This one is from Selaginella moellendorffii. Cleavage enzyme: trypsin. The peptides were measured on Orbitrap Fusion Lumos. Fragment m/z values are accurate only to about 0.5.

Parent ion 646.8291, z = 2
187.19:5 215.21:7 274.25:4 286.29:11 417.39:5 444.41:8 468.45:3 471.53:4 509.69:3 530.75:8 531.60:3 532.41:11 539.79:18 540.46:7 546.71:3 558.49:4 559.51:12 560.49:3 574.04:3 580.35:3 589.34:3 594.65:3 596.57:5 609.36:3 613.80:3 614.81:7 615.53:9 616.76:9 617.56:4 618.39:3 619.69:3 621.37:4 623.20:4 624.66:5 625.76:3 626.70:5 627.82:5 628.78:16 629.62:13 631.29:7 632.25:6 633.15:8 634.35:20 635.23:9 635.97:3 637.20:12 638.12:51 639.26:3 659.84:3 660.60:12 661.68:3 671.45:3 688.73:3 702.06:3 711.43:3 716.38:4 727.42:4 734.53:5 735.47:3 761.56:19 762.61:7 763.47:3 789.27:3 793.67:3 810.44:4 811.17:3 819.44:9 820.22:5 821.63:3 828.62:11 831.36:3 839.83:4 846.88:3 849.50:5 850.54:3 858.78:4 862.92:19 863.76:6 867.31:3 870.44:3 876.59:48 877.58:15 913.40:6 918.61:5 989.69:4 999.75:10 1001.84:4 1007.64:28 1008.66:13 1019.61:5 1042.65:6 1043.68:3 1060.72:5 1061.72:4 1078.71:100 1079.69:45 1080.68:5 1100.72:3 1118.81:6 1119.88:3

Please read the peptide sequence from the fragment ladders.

Neutral mass 1291.644 Da (precursor m/z 646.8291, 2+).

y series, C-terminal residue first, counted from water plus a proton (19.018):
y2 274.25: +255.23 = a mass that would fit R + V
y4 444.41: +170.16 = a mass that would fit A + V, or G + L/I
y5 559.51: +115.10 = D
y6 660.60: +101.09 = T
y7 761.56: +100.96 = T
y8 876.59: +115.03 = D
y9 1007.64: +131.05 = M
y10 1078.71: +71.07 = A
Interval from the last y ion to the full peptide (MH+): 213.94 = a mass that would fit D + V, or L/I + T

b series, N-terminal end first, starting from the mass of a proton (1.007):
b2 215.21: +214.20 = a mass that would fit D + V, or L/I + T
b3 286.29: +71.08 = A
b4 417.39: +131.10 = M
b5 532.41: +115.02 = D
b7 734.53: +202.12 = a mass that would fit A + M, or C + V, or D + S, or T + T
b8 849.50: +114.97 = D
b10 1019.61: +170.11 = a mass that would fit A + V, or G + L/I
b11 1118.81: +99.20 = V
(MH+ - H2O) less the final b ion: 155.83 = R

Combined: (214.20 Da)AMDTTD(170.11 Da)VR. These steps give only the mass of each gap.

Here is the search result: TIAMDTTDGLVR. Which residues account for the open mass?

The gap of 214.20 is TI, calculated 214.132.
The gap of 170.11 is GL, calculated 170.106.
Peptide mass: 1291.644 Da (calculated).

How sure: 99%
Peaks accounted for: a2 (187.19) | b2 (215.21) | y2 (274.25) | b3 (286.29) | b4 (417.39) | y4 (444.41) | b5 (532.41) | y10++ (539.79) | y5 (559.51) | y5 iso1 (560.49) | b6-H2O (615.53) | p-H2O++ (638.12) | y6 (660.60) | y6 iso1 (661.68) | b7-H2O (716.38) | b7 (734.53) | b7 iso1 (735.47) | y7 (761.56) | y7 iso1 (762.61) | b8 (849.50) | b8 iso1 (850.54) | y8 (876.59) | y8 iso1 (877.58) | y9-H2O (989.69) | y9 (1007.64) | y9 iso1 (1008.66) | b10 (1019.61) | y10-H2O (1060.72) | y10 (1078.71) | y10 iso1 (1079.69) | b11-H2O (1100.72) | b11 (1118.81) | b11 iso1 (1119.88)